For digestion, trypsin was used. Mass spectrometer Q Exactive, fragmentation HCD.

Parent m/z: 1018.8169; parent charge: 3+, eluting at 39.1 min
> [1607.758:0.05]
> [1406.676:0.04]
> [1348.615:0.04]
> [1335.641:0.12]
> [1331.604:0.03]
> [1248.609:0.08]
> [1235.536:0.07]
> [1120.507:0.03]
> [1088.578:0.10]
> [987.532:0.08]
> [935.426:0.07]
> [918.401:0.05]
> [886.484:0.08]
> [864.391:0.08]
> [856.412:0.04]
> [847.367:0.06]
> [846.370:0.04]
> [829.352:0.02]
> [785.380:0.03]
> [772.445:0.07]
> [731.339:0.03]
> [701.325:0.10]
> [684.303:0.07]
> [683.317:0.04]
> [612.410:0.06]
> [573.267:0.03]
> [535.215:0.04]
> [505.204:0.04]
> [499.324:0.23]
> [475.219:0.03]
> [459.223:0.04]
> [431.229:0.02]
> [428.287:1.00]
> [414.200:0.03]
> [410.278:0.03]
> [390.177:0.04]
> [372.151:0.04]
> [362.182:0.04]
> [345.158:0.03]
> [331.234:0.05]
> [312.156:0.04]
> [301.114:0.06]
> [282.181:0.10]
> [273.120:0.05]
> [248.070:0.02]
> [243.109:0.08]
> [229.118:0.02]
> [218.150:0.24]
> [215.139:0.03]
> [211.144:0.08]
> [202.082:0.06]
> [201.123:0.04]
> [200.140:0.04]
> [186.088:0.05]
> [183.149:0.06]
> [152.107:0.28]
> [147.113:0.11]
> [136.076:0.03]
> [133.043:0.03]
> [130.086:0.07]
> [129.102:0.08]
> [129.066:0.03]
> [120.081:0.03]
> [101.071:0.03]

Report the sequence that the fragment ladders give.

The precursor appears at m/z 1018.8169 with charge 3+; its neutral mass is 3053.429 Da.

y fragments, read from the C-terminus, starting with one water and one proton (19.018):
y1 147.113: +128.095 = K
y2 218.150: +71.037 = A
y3 331.234: +113.084 = L/I
y4 428.287: +97.053 = P
y5 499.324: +71.037 = A
y6 612.410: +113.086 = L/I
y7 772.445: +160.035 = C(+57.02)
y8 886.484: +114.039 = N
y9 987.532: +101.048 = T
y10 1088.578: +101.046 = T
y11 1248.609: +160.031 = C(+57.02)
y12 1335.641: +87.032 = S
y13 1406.676: +71.035 = A
y15 1607.758: +201.082 = a gap that fits N + S (order open)
How far from the last y ion to MH+? 1446.68 = an unread stretch

b ladder as read from the N-terminus, with a proton (1.007) as the base:
b ion 129.066: +128.059 = a gap that fits Q, or A + G (order open)
b ion 243.109: +114.043 = N
b ion 390.177: +147.068 = F
b ion 505.204: +115.027 = D
b ion 701.325: +196.121 = a gap that fits P + V (order open)
b ion 864.391: +163.066 = Y
b ion 935.426: +71.035 = A
b ion 1120.507: +185.081 = a gap that fits A + N, or G + Q (order open)
b ion 1235.536: +115.029 = D
b ion 1348.615: +113.079 = L/I

Given the precursor mass, the b ion at 1348.615 and the y ion at 1607.758 break bonds that are 99.07 apart: V

These singly charged ions give only part of the sequence: {128.059}NFD{196.121}YA{185.081}DLV{201.082}ASC(+57.02)TTNC(+57.02)LAPLAK. I and L are not distinguished.

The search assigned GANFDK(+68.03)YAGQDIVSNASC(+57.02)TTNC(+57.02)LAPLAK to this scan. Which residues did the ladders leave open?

GA accounts for the 128.059 gap (calc. 128.059).
K(+68.03) accounts for the 196.121 gap (calc. 196.121).
GQ accounts for the 185.081 gap (calc. 185.080).
SN accounts for the 201.082 gap (calc. 201.075).
Whole peptide: calculated 3053.422 Da, measured 3053.429.

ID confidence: high
Matched peaks:
| m/z | ion |
|---|---|
| 101.071 | a2 |
| 120.081 | imm(F) |
| 129.066 | b2 |
| 129.102 | y1-H2O |
| 130.086 | y1-NH3 |
| 133.043 | imm(C(cam)) |
| 136.076 | imm(Y) |
| 147.113 | y1 |
| 183.149 | PL-CO internal |
| 186.088 | AN internal |
| 200.140 | y2-H2O |
| 201.123 | y2-NH3 |
| 202.082 | SN internal |
| 211.144 | PL internal |
| 218.150 | y2 |
| 229.118 | DI internal |
| 243.109 | b3 |
| 248.070 | SC(+57.02) internal |
| 273.120 | SNA internal |
| 282.181 | LAP internal |
| 301.114 | GQD internal |
| 312.156 | DK(+68.03) internal |
| 331.234 | y3 |
| 345.158 | C(+57.02)LA internal |
| 362.182 | a4 |
| 372.151 | AGQD internal |
| 390.177 | b4 |
| 410.278 | y4-H2O |
| 414.200 | GQDI internal |
| 428.287 | y4 |
| 431.229 | K(+68.03)YA internal |
| 459.223 | FDK(+68.03) internal |
| 475.219 | DK(+68.03)Y internal |
| 499.324 | y5 |
| 505.204 | b5 |
| 573.267 | NFDK(+68.03) internal |
| 612.410 | y6 |
| 683.317 | b6-H2O |
| 684.303 | b6-NH3 |
| 701.325 | b6 |
| 772.445 | y7 |
| 847.367 | b7-NH3 |
| 864.391 | b7 |
| 886.484 | y8 |
| 918.401 | b8-NH3 |
| 935.426 | b8 |
| 987.532 | y9 |
| 1088.578 | y10 |
| 1120.507 | b10 |
| 1235.536 | b11 |
| 1248.609 | y11 |
| 1331.604 | b12-NH3 |
| 1335.641 | y12 |
| 1348.615 | b12 |
| 1406.676 | y13 |
| 1607.758 | y15 |